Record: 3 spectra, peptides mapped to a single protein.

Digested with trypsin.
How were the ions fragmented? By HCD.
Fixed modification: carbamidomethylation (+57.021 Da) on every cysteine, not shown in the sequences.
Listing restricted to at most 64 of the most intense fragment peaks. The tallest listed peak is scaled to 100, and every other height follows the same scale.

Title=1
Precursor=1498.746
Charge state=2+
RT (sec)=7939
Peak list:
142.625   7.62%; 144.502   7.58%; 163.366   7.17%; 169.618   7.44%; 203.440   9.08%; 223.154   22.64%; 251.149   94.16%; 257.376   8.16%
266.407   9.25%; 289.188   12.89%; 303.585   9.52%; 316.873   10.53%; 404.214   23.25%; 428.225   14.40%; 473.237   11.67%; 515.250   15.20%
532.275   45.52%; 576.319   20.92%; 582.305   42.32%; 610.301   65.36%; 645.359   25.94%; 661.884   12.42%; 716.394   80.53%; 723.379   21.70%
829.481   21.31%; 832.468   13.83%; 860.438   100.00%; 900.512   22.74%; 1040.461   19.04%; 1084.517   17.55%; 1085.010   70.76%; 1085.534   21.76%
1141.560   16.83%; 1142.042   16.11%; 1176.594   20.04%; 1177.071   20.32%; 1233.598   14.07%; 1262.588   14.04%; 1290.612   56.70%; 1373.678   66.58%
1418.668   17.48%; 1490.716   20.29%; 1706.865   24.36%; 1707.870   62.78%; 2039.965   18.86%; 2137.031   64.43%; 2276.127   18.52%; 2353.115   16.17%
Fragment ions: y3 +AAK 289.188, y4 +D 404.214, y5 +Q 532.275, y6 +L 645.359, y7 +A 716.394, y8 +I 829.481, y9 +A 900.512, y16 1706.865, y19 +MAM 2039.965, y20 +P 2137.031, y25(2+) 1373.678, b2 +HL 251.149, b5 +PLD 576.319, b6 +F 723.379, b7 +H 860.438, b11 1290.612, b19(2+) 1084.517, y5-17 515.250, b10-18 1141.560, b18-17(2+) 1040.461, a2 223.154, PLDF internal 473.237, PLDFH internal 610.301
Putative IDs: {"HLPLDFHPMAMPAAQYFEAIALQDAAK": "99%"}

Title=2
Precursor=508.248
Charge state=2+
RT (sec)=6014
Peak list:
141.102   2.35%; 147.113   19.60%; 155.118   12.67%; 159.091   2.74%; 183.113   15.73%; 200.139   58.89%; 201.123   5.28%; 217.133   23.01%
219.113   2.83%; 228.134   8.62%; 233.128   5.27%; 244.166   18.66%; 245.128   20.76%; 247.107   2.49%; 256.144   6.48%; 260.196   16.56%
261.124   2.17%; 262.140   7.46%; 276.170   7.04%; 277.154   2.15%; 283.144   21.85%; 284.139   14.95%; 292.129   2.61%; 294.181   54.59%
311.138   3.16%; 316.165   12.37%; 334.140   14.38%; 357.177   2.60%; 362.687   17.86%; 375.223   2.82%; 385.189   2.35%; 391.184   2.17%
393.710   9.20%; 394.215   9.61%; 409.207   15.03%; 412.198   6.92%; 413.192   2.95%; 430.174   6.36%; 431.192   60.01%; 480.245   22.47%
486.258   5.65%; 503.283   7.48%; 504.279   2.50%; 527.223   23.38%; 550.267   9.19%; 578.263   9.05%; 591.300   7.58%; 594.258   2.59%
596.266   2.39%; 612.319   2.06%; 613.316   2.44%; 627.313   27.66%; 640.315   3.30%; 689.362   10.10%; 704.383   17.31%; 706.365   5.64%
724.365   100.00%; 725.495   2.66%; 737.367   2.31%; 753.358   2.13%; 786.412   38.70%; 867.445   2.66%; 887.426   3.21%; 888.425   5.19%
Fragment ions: y1 +K 147.113, y2 +F 294.181, y3 +D 409.207, y4 +A 480.245, y5 +F 627.313, y6 +P 724.365, y6(2+) 362.687, y7 +Y 887.426, b3 +GAY 292.129, y2-18 276.170, y2-17 277.154, PFA internal 316.165, FAD internal 334.140, PFAD internal 431.192, PFADF internal 578.263
Putative IDs: {"GAYPFADFK": "99%"}

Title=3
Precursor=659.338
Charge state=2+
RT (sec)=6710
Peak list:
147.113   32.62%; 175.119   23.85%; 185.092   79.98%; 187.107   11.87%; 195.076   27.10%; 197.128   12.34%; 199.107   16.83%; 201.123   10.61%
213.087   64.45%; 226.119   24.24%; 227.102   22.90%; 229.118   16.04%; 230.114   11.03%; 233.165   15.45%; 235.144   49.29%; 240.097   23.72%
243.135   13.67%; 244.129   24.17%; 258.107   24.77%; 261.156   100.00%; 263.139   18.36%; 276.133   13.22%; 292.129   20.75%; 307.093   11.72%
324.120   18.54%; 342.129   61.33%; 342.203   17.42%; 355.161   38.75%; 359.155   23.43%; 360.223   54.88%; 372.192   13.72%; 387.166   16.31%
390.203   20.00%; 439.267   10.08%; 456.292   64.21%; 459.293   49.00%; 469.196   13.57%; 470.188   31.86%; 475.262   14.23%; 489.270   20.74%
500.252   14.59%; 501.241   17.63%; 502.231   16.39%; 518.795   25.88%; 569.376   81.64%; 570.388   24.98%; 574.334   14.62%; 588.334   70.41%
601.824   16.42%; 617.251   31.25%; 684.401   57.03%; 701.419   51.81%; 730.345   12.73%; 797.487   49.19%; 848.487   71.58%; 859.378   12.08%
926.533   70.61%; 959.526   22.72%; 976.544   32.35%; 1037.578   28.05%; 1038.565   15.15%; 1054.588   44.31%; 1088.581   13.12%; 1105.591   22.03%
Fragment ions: y1 +K 147.113, y2 +N 261.156, y3 +V 360.223, y4 +V 459.293, y5 +E 588.334, y6 +I 701.419, y7 +F 848.487, y8 +Q 976.544, y9 +E 1105.591, y10(2+) +P 601.824, b2 +DP 213.087, b3 +E 342.129, b4 +Q 470.188, b5 +F 617.251, b6 +I 730.345, b7 +E 859.378, y2-17 244.129, y8-17 959.526, b2-18 195.076, b3-18 324.120, a2 185.092, PE-28 internal 199.107, EV-28 internal 201.123, PE internal 227.102, EV internal 229.118, EQ-28 internal 230.114, EQ-18 internal 240.097, IE internal 243.135, EQ internal 258.107, QF internal 276.133, IEV internal 342.203, PEQ internal 355.161, FIE-18 internal 372.192, FIE internal 390.203, FIEV internal 489.270, PEQF internal 502.231
Putative IDs: {"DPEQFIEVVNK": "99%"}

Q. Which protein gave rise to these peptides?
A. Thiol:disulfide interchange protein (B9G79_14560, A0A1Z3NB67, Bdellovibrio bacteriovorus).

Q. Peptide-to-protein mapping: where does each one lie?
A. DPEQFIEVVNK (44-54), HLPLDFHPMAMPAAQYFEAIALQDAAK (138-164), GAYPFADFK (241-249).

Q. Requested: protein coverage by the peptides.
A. Covered: 47 of 260 residues = 18%.